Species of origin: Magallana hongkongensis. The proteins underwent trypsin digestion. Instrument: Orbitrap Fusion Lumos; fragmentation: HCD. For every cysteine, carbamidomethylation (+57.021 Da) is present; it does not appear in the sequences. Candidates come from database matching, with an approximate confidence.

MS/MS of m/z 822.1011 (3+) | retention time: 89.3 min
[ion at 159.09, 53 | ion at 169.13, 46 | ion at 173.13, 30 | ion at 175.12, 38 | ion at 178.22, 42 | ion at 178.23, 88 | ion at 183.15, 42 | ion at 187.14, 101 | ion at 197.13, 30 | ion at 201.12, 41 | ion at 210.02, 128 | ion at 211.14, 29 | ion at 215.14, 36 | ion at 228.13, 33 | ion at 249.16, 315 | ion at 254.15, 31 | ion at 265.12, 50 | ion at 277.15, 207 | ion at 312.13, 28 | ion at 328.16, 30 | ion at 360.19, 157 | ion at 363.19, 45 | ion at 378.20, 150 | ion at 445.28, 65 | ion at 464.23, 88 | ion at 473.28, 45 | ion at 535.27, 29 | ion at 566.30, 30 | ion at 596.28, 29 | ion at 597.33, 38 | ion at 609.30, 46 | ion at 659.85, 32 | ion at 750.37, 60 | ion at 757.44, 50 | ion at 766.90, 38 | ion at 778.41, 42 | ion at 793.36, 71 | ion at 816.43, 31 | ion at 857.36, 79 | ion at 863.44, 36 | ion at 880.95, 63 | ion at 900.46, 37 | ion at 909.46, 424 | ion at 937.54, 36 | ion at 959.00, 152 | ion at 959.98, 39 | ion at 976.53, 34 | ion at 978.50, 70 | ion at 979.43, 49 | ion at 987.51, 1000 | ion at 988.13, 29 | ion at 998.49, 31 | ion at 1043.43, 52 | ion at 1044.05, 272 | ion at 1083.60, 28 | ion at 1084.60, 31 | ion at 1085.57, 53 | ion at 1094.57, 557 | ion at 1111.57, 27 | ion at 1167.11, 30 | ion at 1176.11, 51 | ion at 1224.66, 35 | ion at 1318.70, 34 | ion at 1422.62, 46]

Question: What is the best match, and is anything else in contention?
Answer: LYTIGVGN[Deamidated]LVDRGELLNTATSEK
Probability correct: 0.95

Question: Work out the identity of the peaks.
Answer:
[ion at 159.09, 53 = ? | ion at 169.13, 46 = ? | ion at 173.13, 30 = ? | ion at 175.12, 38 = ? | ion at 178.22, 42 = ? | ion at 178.23, 88 = ? | ion at 183.15, 42 = ? | ion at 187.14, 101 = internal-TI-CO | ion at 197.13, 30 = internal-TI-H2O | ion at 201.12, 41 = ? | ion at 210.02, 128 = ? | ion at 211.14, 29 = ? | ion at 215.14, 36 = internal-TI | ion at 228.13, 33 = internal-LN | ion at 249.16, 315 = a2 | ion at 254.15, 31 = ? | ion at 265.12, 50 = internal-YT | ion at 277.15, 207 = b2 | ion at 312.13, 28 = ? | ion at 328.16, 30 = ? | ion at 360.19, 157 = b3-H2O | ion at 363.19, 45 = y3 | ion at 378.20, 150 = b3 | ion at 445.28, 65 = ? | ion at 464.23, 88 = y4 | ion at 473.28, 45 = b4-H2O | ion at 535.27, 29 = y5 | ion at 566.30, 30 = ? | ion at 596.28, 29 = ? | ion at 597.33, 38 = ? | ion at 609.30, 46 = ? | ion at 659.85, 32 = y12 2+ | ion at 750.37, 60 = y7 | ion at 757.44, 50 = ? | ion at 766.90, 38 = y14 2+ | ion at 778.41, 42 = ? | ion at 793.36, 71 = ? | ion at 816.43, 31 = precursor-NH3 3+ | ion at 857.36, 79 = ? | ion at 863.44, 36 = y8 | ion at 880.95, 63 = y16 2+ | ion at 900.46, 37 = y17-H2O 2+ | ion at 909.46, 424 = y17 2+ | ion at 937.54, 36 = ? | ion at 959.00, 152 = y18 2+ | ion at 959.98, 39 = ? | ion at 976.53, 34 = y9 | ion at 978.50, 70 = y19-H2O 2+ | ion at 979.43, 49 = ? | ion at 987.51, 1000 = y19 2+ | ion at 988.13, 29 = ? | ion at 998.49, 31 = ? | ion at 1043.43, 52 = ? | ion at 1044.05, 272 = y20 2+ | ion at 1083.60, 28 = ? | ion at 1084.60, 31 = ? | ion at 1085.57, 53 = y21-H2O 2+ | ion at 1094.57, 557 = y21 2+ | ion at 1111.57, 27 = ? | ion at 1167.11, 30 = y22-H2O 2+ | ion at 1176.11, 51 = y22 2+ | ion at 1224.66, 35 = ? | ion at 1318.70, 34 = y12 | ion at 1422.62, 46 = ?]

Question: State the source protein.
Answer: Collagen alpha-4(VI) chain (CGI_10009194, K1PTA3, Magallana gigas), residues 809 to 831; it is shared, with other genes numbering 1.

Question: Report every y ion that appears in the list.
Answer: y3, y4, y5, y7, y8, y9, y12, y14, y16, y17, y18, y19, y20, y21 and y22.